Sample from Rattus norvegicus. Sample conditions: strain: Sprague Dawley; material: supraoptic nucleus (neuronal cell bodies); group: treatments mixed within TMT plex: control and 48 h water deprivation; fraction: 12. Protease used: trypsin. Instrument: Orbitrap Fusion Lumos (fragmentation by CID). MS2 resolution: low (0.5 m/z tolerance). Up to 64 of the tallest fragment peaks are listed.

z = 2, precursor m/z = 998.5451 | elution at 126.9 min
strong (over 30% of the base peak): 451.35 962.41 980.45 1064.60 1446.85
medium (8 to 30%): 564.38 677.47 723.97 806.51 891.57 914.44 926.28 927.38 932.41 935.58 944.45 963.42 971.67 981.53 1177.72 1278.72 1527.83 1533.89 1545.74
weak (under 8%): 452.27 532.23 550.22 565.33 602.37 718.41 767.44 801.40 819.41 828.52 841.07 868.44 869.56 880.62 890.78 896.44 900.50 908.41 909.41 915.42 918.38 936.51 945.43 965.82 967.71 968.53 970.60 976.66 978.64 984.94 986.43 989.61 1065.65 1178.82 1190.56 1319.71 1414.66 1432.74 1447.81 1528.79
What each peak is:
y(1)	451.35
y(2)	564.38
y(3)	677.47
y(4)	806.51
y(5)	935.58
y(6)	1064.60
y(7)	1177.72
y(8)	1278.72
y(10)	1446.85
y(10)^2	723.97
y(11)	1533.89
y(11)^2	767.44
y(12)^2	841.07
y(13)^2	891.57
b(5)	550.22
b(7)	718.41
b(8)	819.41
b(9)	932.41
b(11)	1190.56
b(12)	1319.71
b(13)	1432.74
b(14)	1545.74
b(5)-H2O	532.23
b(8)-H2O	801.40
b(9)-H2O	914.44
b(13)-H2O	1414.66
b(14)-H2O	1527.83
p-H2O^2	989.61
y(1) isotope	452.27
y(2) isotope	565.33
b(9)-H2O isotope	915.42
y(5) isotope	936.51
y(6) isotope	1065.65
y(7) isotope	1178.82
y(10) isotope	1447.81
b(14)-H2O isotope	1528.79
Shortlist: {"DVTFSPATIEEELIK[+304.2071]": "99%"}
Chemical formula: C84[13C]7H147N17[15N]2O30; Bond coverage: 12 of 14; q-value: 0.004; Neutral mass: 1995.076 Da